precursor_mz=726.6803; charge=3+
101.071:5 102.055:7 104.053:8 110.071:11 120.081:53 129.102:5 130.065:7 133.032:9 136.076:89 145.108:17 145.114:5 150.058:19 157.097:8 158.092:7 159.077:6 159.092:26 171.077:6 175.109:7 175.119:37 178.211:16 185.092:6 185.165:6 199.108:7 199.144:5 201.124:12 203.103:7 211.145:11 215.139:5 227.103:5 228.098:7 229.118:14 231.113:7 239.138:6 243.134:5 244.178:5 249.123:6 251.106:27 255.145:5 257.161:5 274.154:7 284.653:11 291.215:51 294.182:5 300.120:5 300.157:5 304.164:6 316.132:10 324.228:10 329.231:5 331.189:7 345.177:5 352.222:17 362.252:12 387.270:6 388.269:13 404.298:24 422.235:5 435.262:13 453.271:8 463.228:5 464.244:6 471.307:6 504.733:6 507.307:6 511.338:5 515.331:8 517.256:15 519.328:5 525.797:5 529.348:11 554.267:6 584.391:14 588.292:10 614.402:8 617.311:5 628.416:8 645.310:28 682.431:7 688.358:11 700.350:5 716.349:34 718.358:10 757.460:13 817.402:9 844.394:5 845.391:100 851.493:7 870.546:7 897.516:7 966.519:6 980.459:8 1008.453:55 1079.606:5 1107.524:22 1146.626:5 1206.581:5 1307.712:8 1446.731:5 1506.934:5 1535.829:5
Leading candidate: (+144.10)-WGEAGAEYVVESTGVFTTM
Probability correct: 0.99
Formula: C95[13C]3H144N21[15N]O32S
Calculated mass: 2177.0109 Da
Precursor mass error: +3.8 ppm
Cleavage: one end was not made by the enzyme
Order taken from the database: G2-E3, E11-T17
Explained peaks: 845.391 -> b7; 136.076 -> immonium Y; 1008.453 -> b8; 120.081 -> immonium F; 716.349 -> b6; 645.310 -> b5; 251.106 -> y2; 159.092 -> immonium W; 1107.524 -> b9; 150.058 -> y1; 145.108 -> cleaved tag; 517.256 -> b3; 229.118 -> int VE; 201.124 -> int VE-28; 688.358 -> a6; 588.292 -> b4; 817.402 -> a7; 980.459 -> a8; 157.097 -> int GV; 104.053 -> immonium M; 102.055 -> immonium E; 231.113 -> int FT-18; 203.103 -> int TT; 331.189 -> b1; 175.109 -> int TT-28; 185.092 -> int TT-18; 249.123 -> int FT; 159.077 -> int TG; 304.164 -> int GVF; 129.102 -> int GV-28; 1206.581 -> b10; 199.144 -> int VV; 345.177 -> int STGV

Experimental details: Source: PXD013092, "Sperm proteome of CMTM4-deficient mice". Taxonomy: Mus musculus. Sample details: material: sperm; itraq mix: Cmtm4 knockout and wild type. The peptides result from digestion with trypsin. Instrument | Q Exactive.